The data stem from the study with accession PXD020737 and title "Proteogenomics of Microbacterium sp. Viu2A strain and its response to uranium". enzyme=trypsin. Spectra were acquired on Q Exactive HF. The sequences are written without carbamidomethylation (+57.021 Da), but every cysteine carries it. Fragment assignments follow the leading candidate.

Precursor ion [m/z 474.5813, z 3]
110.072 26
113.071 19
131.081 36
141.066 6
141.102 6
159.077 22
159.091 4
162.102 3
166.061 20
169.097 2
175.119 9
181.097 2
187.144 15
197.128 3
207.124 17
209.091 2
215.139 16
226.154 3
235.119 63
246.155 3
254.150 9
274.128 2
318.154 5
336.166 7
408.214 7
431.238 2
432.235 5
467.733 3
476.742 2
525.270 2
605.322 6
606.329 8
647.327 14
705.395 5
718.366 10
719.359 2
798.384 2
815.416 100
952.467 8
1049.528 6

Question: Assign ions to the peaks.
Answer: imm. H = 110.072; a2 = 131.081; b2-H2O = 141.066; internal PA-CO = 141.102; b2 = 159.077; imm. W = 159.091; internal PA = 169.097; y1 = 175.119; internal TL-CO = 187.144; internal TL-H2O = 197.128; internal PH-CO = 207.124; internal TL = 215.139; internal PH = 235.119; y2 = 246.155; b3-H2O = 254.150; internal TPH-H2O = 318.154; internal TPH = 336.166; y7++ = 408.214; y3 = 432.235; y8-H2O++ = 467.733; y8++ = 476.742; y9++ = 525.270; y5 = 647.327; y6 = 718.366; y7-NH3 = 798.384; y7 = 815.416; y8 = 952.467; y9 = 1049.528

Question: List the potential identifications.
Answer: GTLTPHPASQWAR, confident, 99%

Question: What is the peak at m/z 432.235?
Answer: The signal at m/z 432.235 corresponds to y3, namely the last 3 residues (WAR), charge 1+.

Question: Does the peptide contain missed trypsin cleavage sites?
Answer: Zero missed sites.

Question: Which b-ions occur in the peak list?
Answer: b2.

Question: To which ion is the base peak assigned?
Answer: The ion at m/z 815.416 is y7, corresponding to the last 7 residues (PASQWAR), charge 1+.